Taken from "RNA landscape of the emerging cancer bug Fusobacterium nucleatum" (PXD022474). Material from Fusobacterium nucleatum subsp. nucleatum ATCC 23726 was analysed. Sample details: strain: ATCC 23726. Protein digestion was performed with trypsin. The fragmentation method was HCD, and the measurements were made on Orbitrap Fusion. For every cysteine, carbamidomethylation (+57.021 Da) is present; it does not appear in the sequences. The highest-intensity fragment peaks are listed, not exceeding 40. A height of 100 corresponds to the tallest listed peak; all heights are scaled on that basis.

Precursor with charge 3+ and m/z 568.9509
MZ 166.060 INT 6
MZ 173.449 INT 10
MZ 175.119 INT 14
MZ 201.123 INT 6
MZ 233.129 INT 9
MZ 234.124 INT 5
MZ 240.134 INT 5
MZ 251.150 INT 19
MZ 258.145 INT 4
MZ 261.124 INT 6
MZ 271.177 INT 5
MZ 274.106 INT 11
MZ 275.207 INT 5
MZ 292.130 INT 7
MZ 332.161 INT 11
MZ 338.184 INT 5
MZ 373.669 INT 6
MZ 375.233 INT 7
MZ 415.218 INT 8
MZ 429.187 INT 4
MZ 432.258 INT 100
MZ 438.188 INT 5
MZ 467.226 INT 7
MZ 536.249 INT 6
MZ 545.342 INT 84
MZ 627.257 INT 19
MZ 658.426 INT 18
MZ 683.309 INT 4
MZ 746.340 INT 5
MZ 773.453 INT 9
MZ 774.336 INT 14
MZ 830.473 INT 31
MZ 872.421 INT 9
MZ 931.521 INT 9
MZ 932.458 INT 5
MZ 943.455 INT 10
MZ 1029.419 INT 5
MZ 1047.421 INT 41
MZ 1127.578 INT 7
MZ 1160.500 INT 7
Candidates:
- IHSECFTGDILGSLR | confident
Formula: C73H117N21O24S; Theoretical neutral mass: 1703.8301 Da; Precursor error: +0.4 ppm; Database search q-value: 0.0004; From protein: Riboflavin biosynthesis protein RibBA (ribA, D5RAX5); Measured neutral mass: 1703.831 Da
Peak identities:
MZ 166.060 INT 6 (?)
MZ 173.449 INT 10 (?)
MZ 175.119 INT 14 (y1)
MZ 201.123 INT 6 (internal SL)
MZ 233.129 INT 9 (?)
MZ 234.124 INT 5 (?)
MZ 240.134 INT 5 (internal LGS-H2O)
MZ 251.150 INT 19 (b2)
MZ 258.145 INT 4 (internal LGS)
MZ 261.124 INT 6 (?)
MZ 271.177 INT 5 (y2-NH3)
MZ 274.106 INT 11 (internal TGD)
MZ 275.207 INT 5 (?)
MZ 292.130 INT 7 (?)
MZ 332.161 INT 11 (?)
MZ 338.184 INT 5 (b3)
MZ 373.669 INT 6 (?)
MZ 375.233 INT 7 (y3)
MZ 415.218 INT 8 (?)
MZ 429.187 INT 4 (b7-H2O 2+)
MZ 432.258 INT 100 (y4)
MZ 438.188 INT 5 (b7 2+)
MZ 467.226 INT 7 (b4)
MZ 536.249 INT 6 (?)
MZ 545.342 INT 84 (y5)
MZ 627.257 INT 19 (b5)
MZ 658.426 INT 18 (y6)
MZ 683.309 INT 4 (?)
MZ 746.340 INT 5 (?)
MZ 773.453 INT 9 (y7)
MZ 774.336 INT 14 (?)
MZ 830.473 INT 31 (y8)
MZ 872.421 INT 9 (?)
MZ 931.521 INT 9 (y9)
MZ 932.458 INT 5 (?)
MZ 943.455 INT 10 (?)
MZ 1029.419 INT 5 (b9-H2O)
MZ 1047.421 INT 41 (b9)
MZ 1127.578 INT 7 (?)
MZ 1160.500 INT 7 (b10)